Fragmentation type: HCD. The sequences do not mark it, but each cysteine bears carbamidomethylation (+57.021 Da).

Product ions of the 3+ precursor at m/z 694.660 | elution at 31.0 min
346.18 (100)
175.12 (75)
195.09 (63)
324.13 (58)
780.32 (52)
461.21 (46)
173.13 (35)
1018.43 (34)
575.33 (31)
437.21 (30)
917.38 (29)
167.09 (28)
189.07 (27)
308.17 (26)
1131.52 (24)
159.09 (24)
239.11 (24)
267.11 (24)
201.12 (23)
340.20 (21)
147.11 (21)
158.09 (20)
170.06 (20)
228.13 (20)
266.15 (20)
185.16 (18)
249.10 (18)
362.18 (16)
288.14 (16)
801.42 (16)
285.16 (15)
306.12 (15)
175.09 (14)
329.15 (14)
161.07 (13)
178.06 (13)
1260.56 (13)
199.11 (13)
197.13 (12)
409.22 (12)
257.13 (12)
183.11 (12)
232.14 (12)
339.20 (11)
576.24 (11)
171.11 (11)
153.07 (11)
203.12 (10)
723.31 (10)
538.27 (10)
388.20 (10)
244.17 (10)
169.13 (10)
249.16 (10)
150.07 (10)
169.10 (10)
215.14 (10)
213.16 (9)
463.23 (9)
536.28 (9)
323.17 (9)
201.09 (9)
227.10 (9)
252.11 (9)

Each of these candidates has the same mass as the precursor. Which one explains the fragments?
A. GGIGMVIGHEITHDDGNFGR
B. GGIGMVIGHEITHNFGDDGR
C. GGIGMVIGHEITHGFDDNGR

Answer: C, GGIGMVIGHEITHGFDDNGR.

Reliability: strong
Assigned peaks:
346.18	y3+
175.12	y1+
324.13	int(GHE)
780.32	y7+
461.21	y4+
1018.43	y9+
437.21	int(IGHE)
917.38	y8+
308.17	int(IGH)
1131.52	y10+
158.09	y1-NH3+
228.13	b3+
288.14	int(GMV)
285.16	b4+
306.12	int(GHE-H2O)
329.15	y3-NH3+
1260.56	y11+
409.22	int(ITHG)
232.14	y2+
576.24	y5+
723.31	y6+